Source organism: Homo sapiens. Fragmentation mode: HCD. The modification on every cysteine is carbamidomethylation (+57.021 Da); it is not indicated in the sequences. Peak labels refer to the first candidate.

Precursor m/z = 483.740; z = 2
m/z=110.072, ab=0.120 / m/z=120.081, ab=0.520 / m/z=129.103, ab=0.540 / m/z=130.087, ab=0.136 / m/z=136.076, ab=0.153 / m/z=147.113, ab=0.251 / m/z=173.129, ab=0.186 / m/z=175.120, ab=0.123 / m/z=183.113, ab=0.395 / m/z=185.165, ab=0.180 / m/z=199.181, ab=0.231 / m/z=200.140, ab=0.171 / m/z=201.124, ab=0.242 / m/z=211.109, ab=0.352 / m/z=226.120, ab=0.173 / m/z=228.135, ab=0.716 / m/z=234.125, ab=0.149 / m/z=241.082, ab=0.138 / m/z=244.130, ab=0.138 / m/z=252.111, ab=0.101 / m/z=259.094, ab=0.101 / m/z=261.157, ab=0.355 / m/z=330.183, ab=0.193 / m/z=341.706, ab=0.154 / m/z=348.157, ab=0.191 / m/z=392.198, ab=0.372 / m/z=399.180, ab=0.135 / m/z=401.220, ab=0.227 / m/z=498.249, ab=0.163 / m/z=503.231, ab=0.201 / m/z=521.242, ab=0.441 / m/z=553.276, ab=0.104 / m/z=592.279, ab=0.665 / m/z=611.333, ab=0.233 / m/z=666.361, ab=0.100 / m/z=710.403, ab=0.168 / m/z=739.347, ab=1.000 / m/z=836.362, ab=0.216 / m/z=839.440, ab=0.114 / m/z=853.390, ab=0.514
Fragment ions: 739.347 -> y6+; 228.135 -> b2+; 592.279 -> y5+; 129.103 -> y1-H2O+; 120.081 -> imm. F; 853.390 -> y7+; 521.242 -> y4+; 392.198 -> y3+; 261.157 -> y2+; 211.109 -> b2-NH3+; 147.113 -> y1+; 836.362 -> y7-NH3+; 503.231 -> y4-H2O+; 348.157 -> internal-FAE; 200.140 -> a2+; 244.130 -> y2-NH3+; 130.087 -> y1-NH3+
Ranked matches:
1. LNFAEMNK | secure
Theoretical neutral mass: 965.4641 Da; Intensity explained: 64%; Taxon: Homo sapiens; Precursor neutral mass: 965.465 Da